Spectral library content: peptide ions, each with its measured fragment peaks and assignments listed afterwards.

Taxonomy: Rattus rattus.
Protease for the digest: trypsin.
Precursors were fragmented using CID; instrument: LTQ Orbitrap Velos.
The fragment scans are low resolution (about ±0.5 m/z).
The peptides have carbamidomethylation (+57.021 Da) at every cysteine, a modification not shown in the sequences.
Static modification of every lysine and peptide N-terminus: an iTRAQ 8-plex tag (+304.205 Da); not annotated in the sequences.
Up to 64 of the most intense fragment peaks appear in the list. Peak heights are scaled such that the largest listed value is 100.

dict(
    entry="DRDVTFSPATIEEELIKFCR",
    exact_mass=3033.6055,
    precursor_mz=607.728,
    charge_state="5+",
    ions=[(241.23, 6), (259.15, 7), (305.30, 6), (335.27, 21, "y2"), (370.16, 7), (388.44, 6), (451.46, 6), (457.94, 72, "y4^2+"), (465.63, 5), (482.26, 63, "y3"), (483.29, 15, "y3 isotope"), (484.26, 6), (488.13, 53), (497.38, 34), (498.06, 5), (514.39, 68, "y5^2+"), (515.28, 6), (519.79, 17, "b6^2+"), (540.23, 18), (540.95, 5), (546.44, 13), (547.83, 18, "y10^3+"), (554.41, 14), (563.41, 62, "b7^2+"), (564.34, 6), (570.95, 57, "y6^2+"), (571.99, 14), (581.72, 6), (583.31, 6), (626.32, 7), (632.23, 18), (635.58, 44, "y7^2+"), (636.43, 12), (639.47, 15), (647.52, 51, "b9^2+"), (659.51, 8), (670.21, 13), (676.06, 13), (689.06, 59, "b10-H2O^2+"), (690.09, 8), (691.24, 10, "b3"), (698.05, 88, "b10^2+"), (699.11, 17), (700.14, 90, "y8^2+"), (701.03, 13), (707.99, 22), (708.88, 6), (745.56, 25, "b11-H2O^2+"), (746.59, 7), (754.61, 44, "b11^2+"), (755.60, 31), (756.55, 6), (764.65, 100, "y9^2+"), (765.49, 25), (810.17, 10, "b12-H2O^2+"), (819.10, 24, "b12^2+"), (821.24, 20, "y10^2+"), (871.55, 14, "y11^2+"), (872.21, 6), (947.08, 6), (948.35, 42, "b14^2+"), (949.10, 11), (1004.83, 17, "b15^2+"), (1005.64, 6)]
)
Confidence: 0.99

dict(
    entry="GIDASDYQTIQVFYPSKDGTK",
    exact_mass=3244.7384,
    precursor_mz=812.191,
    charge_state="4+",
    ions=[(451.45, 12, "y1"), (475.28, 7, "b2"), (522.36, 10), (609.33, 8, "y3"), (619.50, 51), (620.42, 6), (628.40, 30, "b9^2+"), (661.66, 12), (662.50, 10), (671.04, 67, "y7^2+"), (673.54, 7), (676.06, 58, "b10-H2O^2+"), (676.89, 6), (684.80, 9, "b10^2+"), (685.45, 11), (694.45, 6), (695.32, 8), (722.61, 8), (732.47, 5), (739.91, 9, "b11-H2O^2+"), (740.55, 7), (742.59, 6), (743.62, 6), (748.14, 6), (749.07, 12, "b11^2+"), (751.82, 9), (752.68, 59, "y8^2+"), (762.51, 9), (775.26, 7), (826.14, 100, "y9^2+"), (827.07, 9), (831.65, 9), (849.12, 6), (863.47, 18, "b6"), (864.57, 6, "b6 isotope"), (871.90, 13, "b13^2+"), (872.78, 14), (875.75, 49, "y10^2+"), (876.67, 8), (880.55, 9), (889.31, 5), (890.20, 7), (909.50, 7), (930.93, 23), (931.71, 14), (939.43, 43, "y11^2+"), (940.16, 52), (946.65, 7), (953.29, 12), (954.01, 11), (981.52, 23), (995.92, 12), (1009.78, 14), (1020.30, 6), (1026.53, 9, "b7"), (1027.54, 8), (1047.32, 7), (1083.39, 9), (1154.56, 11, "b8"), (1155.61, 6, "b8 isotope"), (1237.66, 12, "b9-H2O"), (1255.57, 9, "b9"), (1368.70, 14, "b10"), (1369.77, 8, "b10 isotope")]
)
Confidence: 0.99

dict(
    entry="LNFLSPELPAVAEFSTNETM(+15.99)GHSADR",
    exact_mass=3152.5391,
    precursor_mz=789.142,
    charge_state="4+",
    ions=[(340.27, 9, "b3^2+"), (396.91, 8, "b4^2+"), (418.35, 5, "b1"), (427.38, 5), (431.39, 3), (432.15, 3), (440.53, 18, "b5^2+"), (448.33, 3, "y4"), (479.81, 4), (532.35, 12, "b2"), (533.34, 3, "b2 isotope"), (544.50, 8), (553.69, 2), (601.13, 8), (617.97, 3), (646.39, 20, "y18^3+"), (651.40, 2, "a3"), (661.50, 3), (679.47, 37, "b3"), (680.52, 11, "b3 isotope"), (684.17, 2), (685.19, 3), (694.75, 3), (735.15, 6), (759.45, 100, "y21^3+"), (760.25, 5), (792.58, 12, "b4"), (793.56, 7, "b4 isotope"), (799.48, 3, "y14^2+"), (800.12, 4), (826.47, 3), (835.16, 15, "y15^2+"), (835.97, 6), (861.60, 4, "b5-H2O"), (862.61, 3), (878.61, 3), (879.64, 51, "b5"), (880.61, 21, "b5 isotope"), (881.69, 4), (884.60, 3, "y16^2+"), (890.51, 3, "y8"), (919.89, 3, "y17^2+"), (920.65, 4), (936.83, 5), (950.90, 4), (959.75, 5), (960.57, 5), (968.83, 82, "y18^2+"), (969.60, 27), (1025.38, 10, "y19^2+"), (1026.06, 5), (1089.53, 5, "y20^2+"), (1090.35, 2), (1105.76, 9, "b7"), (1106.80, 3, "b7 isotope"), (1138.40, 48, "y21^2+"), (1139.20, 32), (1172.84, 2), (1181.87, 35, "y22^2+"), (1182.61, 21), (1200.71, 10, "b8-H2O"), (1201.72, 4), (1218.78, 9, "b8"), (1219.82, 4, "b8 isotope")]
)
Confidence: 0.98

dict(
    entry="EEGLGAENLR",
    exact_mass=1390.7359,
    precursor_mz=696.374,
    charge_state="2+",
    ions=[(201.13, 10), (402.28, 21, "y3"), (434.30, 62, "b1"), (451.40, 20), (452.42, 10), (535.28, 12, "a2"), (562.33, 9), (563.32, 47, "b2"), (564.29, 7, "b2 isotope"), (567.25, 14), (580.37, 27), (581.45, 16), (583.36, 28), (614.12, 8), (616.23, 8), (620.37, 17, "b3"), (622.55, 8), (625.54, 11), (632.36, 22), (642.43, 10), (644.20, 8), (656.55, 9), (659.41, 45, "y6"), (660.39, 18, "y6 isotope"), (663.20, 25), (664.52, 9), (668.65, 10), (669.84, 7), (704.96, 11), (705.62, 9), (733.49, 32, "b4"), (772.47, 20, "y7 or b5-H2O"), (790.60, 12, "b5"), (812.51, 7, "y8-NH3"), (829.57, 89, "y8"), (830.57, 33, "y8 isotope"), (861.55, 16, "b6"), (862.57, 7, "b6 isotope"), (940.52, 18, "y9-H2O"), (941.65, 7, "y9-H2O isotope"), (958.56, 63, "y9"), (959.69, 26, "y9 isotope"), (990.67, 18, "b7"), (991.76, 7, "b7 isotope"), (1069.55, 26), (1070.62, 11), (1086.83, 10), (1087.64, 100), (1088.59, 33), (1104.64, 16, "b8"), (1105.64, 9, "b8 isotope"), (1171.61, 9), (1173.57, 26), (1174.60, 12), (1217.70, 8, "b9"), (1229.71, 9), (1230.62, 8), (1232.86, 7), (1245.73, 17), (1246.59, 8), (1247.77, 8), (1248.73, 7), (1249.66, 14), (1251.83, 7)]
)
Confidence: 0.99

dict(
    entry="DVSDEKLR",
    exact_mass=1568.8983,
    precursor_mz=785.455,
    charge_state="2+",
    ions=[(419.33, 7), (420.29, 93, "b1"), (421.31, 10, "b1 isotope"), (491.34, 5, "a2"), (519.34, 17, "b2"), (575.92, 15, "y7^2+"), (606.45, 7, "b3"), (624.43, 4), (674.56, 4), (675.48, 10), (676.60, 16), (703.43, 9, "b4-H2O"), (704.63, 4, "b4-H2O isotope"), (705.70, 5), (706.83, 5), (707.67, 7), (720.66, 31, "y3"), (721.48, 80, "b4"), (722.47, 16, "b4 isotope"), (755.52, 11), (831.58, 9, "y4-H2O"), (832.59, 7), (846.62, 4), (848.75, 9), (849.68, 100, "y4"), (850.60, 42, "y4 isotope"), (851.52, 5), (929.68, 3), (964.63, 11, "y5"), (1051.69, 38, "y6"), (1052.67, 17, "y6 isotope"), (1091.75, 3), (1132.73, 4, "y7-H2O"), (1149.72, 7), (1150.70, 74, "y7"), (1151.72, 39, "y7 isotope"), (1205.64, 7), (1247.74, 6), (1248.68, 9), (1264.71, 5, "b6-H2O"), (1265.68, 89), (1266.68, 48), (1347.71, 5), (1348.74, 4), (1349.66, 7), (1350.70, 5), (1351.72, 19), (1352.68, 10), (1395.74, 7, "b7"), (1396.74, 3, "b7 isotope"), (1403.73, 4), (1405.85, 8), (1407.76, 5), (1408.92, 4), (1409.81, 6), (1410.80, 5), (1421.79, 5), (1423.78, 7), (1424.75, 4), (1425.80, 7), (1426.74, 5), (1427.75, 10), (1428.76, 6), (1429.80, 6)]
)
Confidence: 0.99